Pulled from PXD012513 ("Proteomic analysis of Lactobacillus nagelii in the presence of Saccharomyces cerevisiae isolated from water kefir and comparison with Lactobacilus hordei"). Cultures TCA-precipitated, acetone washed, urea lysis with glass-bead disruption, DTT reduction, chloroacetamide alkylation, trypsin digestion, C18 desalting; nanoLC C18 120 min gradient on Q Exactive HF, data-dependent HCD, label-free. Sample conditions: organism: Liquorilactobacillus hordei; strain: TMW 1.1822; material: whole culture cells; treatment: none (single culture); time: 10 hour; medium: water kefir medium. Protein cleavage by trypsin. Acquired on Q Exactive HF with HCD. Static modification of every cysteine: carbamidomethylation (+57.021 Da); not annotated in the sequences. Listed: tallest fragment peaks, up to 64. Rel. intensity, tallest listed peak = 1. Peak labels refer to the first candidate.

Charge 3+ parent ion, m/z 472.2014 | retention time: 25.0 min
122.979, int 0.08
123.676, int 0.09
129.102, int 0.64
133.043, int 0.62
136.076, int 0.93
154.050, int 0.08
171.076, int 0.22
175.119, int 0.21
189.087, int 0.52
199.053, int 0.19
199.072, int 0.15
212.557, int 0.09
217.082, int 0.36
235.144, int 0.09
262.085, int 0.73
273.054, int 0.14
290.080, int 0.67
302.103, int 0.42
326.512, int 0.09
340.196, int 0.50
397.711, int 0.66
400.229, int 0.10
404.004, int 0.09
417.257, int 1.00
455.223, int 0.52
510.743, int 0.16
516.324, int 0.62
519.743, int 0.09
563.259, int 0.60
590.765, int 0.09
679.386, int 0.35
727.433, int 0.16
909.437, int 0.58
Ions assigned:
a1: 133.04
Imm-Y: 136.08
y1: 175.12
internal ES-CO: 189.09
internal ES-H2O: 199.07
internal ES: 217.08
a2: 262.09
b2: 290.08
y5++: 340.20
y6++: 397.71
y3-NH3: 400.23
y3: 417.26
y7++: 455.22
y8-H2O++: 510.74
y4: 516.32
y8++: 519.74
y9++: 563.26
y5: 679.39
y7: 909.44
ID: CESEN(deam)DYVNKR
Assignment confidence: firm, 99%
Competing matches: n/a
Mods: deamidation on N5 | Molecular formula: C56H87N17O24S | Precursor error: -0.5 ppm | Share of listed intensity explained: 79% | Backbone bonds with an ion: 8 of 10 | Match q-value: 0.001 | Protein match: Proline iminopeptidase (BSQ49_01000, A0A3Q8CXV6) | Location: 164-174 | Protein's organism: Liquorilactobacillus hordei | Precursor neutral mass: 1413.582 Da | Residues whose order the peaks leave open: C1-E2, N9-K10